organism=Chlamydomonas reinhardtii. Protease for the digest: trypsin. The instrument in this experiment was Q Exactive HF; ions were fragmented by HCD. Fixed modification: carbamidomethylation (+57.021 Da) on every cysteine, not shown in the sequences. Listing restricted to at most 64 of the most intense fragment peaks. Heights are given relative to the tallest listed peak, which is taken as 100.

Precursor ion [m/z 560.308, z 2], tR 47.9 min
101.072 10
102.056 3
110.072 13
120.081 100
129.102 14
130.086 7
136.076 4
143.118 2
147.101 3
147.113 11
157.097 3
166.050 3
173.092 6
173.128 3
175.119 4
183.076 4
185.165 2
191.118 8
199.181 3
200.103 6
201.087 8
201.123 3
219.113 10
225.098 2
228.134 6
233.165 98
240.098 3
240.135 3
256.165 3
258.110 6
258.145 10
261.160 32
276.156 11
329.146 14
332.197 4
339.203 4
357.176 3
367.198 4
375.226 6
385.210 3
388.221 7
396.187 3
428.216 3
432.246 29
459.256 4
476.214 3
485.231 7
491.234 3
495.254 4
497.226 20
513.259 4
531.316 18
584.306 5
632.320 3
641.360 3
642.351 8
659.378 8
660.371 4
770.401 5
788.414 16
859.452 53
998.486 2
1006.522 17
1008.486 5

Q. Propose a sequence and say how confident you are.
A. IFAEQVGVEK - 0.99

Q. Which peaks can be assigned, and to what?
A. 120.081 = imm. F | 233.165 = a2 | 859.452 = y8 | 261.160 = b2 | 432.246 = y4 | 531.316 = y5 | 1006.522 = y9 | 788.414 = y7 | 329.146 = AEQ internal | 129.102 = y1-H2O | 147.113 = y1 | 276.156 = y2 | 219.113 = FA internal | 258.145 = y2-H2O | 101.072 = imm. Q | 191.118 = FA-CO internal | 642.351 = y6-NH3 | 201.087 = AE internal | 659.378 = y6 | 130.086 = y1-NH3 | 375.226 = y3 | 173.092 = AE-CO internal | 228.134 = QV internal | 258.110 = EQ internal | 770.401 = y7-H2O | 183.076 = AE-H2O internal | 332.197 = b3 | 495.254 = y9-NH3++ | 256.165 = VGV internal | 385.210 = VGVE internal | 240.098 = EQ-H2O internal | 641.360 = y6-H2O | 102.056 = imm. E | 428.216 = AEQV internal | 357.176 = EQV internal | 157.097 = VG internal | 476.214 = FAEQ internal

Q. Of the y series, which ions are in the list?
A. y1, y2, y3, y4, y5, y6, y7, y8 and y9.

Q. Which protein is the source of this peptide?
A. Dynein alpha chain, flagellar outer arm (ODA11, Q39610), residues 2998 to 3007 (shared; other genes: 1).

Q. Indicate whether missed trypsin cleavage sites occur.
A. Missed cleavages: none.

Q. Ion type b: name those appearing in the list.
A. b2 and b3.